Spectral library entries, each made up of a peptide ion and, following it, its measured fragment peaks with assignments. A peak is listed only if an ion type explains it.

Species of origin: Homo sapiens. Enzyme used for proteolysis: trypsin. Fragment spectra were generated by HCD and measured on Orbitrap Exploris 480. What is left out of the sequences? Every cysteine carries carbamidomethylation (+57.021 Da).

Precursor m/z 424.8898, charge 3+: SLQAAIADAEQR
(157.134 157) "internal AI-CO"
(159.077 148) "internal AD-CO"
(172.109 66) "internal QA-CO"
(173.129 639) "a2+"
(175.119 244) "y1+"
(185.129 77) "internal AI"
(187.071 195) "internal AD"
(200.103 135) "internal QA"
(201.087 48) "internal AE"
(201.124 183) "b2+"
(242.152 75) "internal LQ"
(252.134 74) "y4++"
(256.166 50) "internal AAI"
(271.141 97) "internal QAA"
(286.151 117) "y2-NH3+"
(300.157 37) "internal IAD"
(303.178 564) "y2+"
(311.176 40) "b3-H2O+"
(329.183 172) "b3+"
(382.210 112) "b4-H2O+"
(384.225 64) "internal LQAA"
(400.220 278) "b4+"
(414.208 77) "y3-H2O+"
(432.220 402) "y3+"
(443.263 80) "a5+"
(453.243 203) "b5-H2O+"
(471.257 453) "b5+"
(503.258 723) "y4+"
(527.765 46) "y10-H2O++"
(528.271 56) "y10-H2O++ 13C"
(566.334 46) "b6-H2O+"
(584.343 112) "b6+"
(600.276 82) "y5-H2O+"
(618.285 1000) "y5+"
(671.314 140) "y6-H2O+"
(689.322 658) "y6+"
(802.417 67) "y7+"
(873.449 84) "y8+"
Confidence: near certain

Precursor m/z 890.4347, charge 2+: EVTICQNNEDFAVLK
(120.081 177) "imm(F)"
(129.103 196) "y1-H2O+"
(130.087 125) "y1-NH3+"
(133.043 163) "imm(C(cam))"
(147.113 407) "y1+"
(187.144 353) "internal TI-CO"
(201.124 457) "a2+"
(211.108 111) "b2-H2O+"
(215.140 96) "internal TI"
(229.118 465) "b2+"
(260.197 474) "y2+"
(289.097 218) "internal CQ"
(312.156 900) "b3-H2O+"
(330.166 630) "b3+"
(359.267 190) "y3+"
(425.238 291) "b4-H2O+"
(430.305 195) "y4+"
(443.255 77) "b4+"
(577.374 207) "y5+"
(660.803 139) "y11-NH3++"
(669.309 254) "y11++"
(821.448 135) "y7+"
(881.431 103) "parent-H2O++"
(881.914 111) "parent-NH3++"
(882.423 165) "parent-NH3++ 13C"
(935.492 241) "y8+"
(1049.528 491) "y9+"
(1160.563 252) "y10-NH3+"
(1177.589 274) "y10+"
(1320.598 157) "y11-NH3+"
(1337.616 1000) "y11+"
(1450.707 110) "y12+"
(1551.754 73) "y13+"
Confidence: near certain

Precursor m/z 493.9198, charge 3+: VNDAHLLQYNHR
(110.072 841) "imm(H)"
(136.076 522) "imm(Y)"
(175.119 506) "y1+"
(186.124 250) "a2+"
(197.090 180) "b2-NH3+"
(312.177 185) "y2+"
(324.131 265) "internal DAH"
(426.223 337) "y3+"
(438.176 366) "internal NDAH"
(540.794 537) "y8++"
(567.795 156) "y9-NH3++"
(576.308 312) "y9++"
(589.275 656) "y4+"
(633.821 426) "y10++"
(682.326 415) "y11-NH3++"
(690.842 959) "y11++"
(700.320 139) "y5-NH3+"
(717.341 636) "y5+"
(830.428 1000) "y6+"
(943.523 845) "y7+"
Confidence: near certain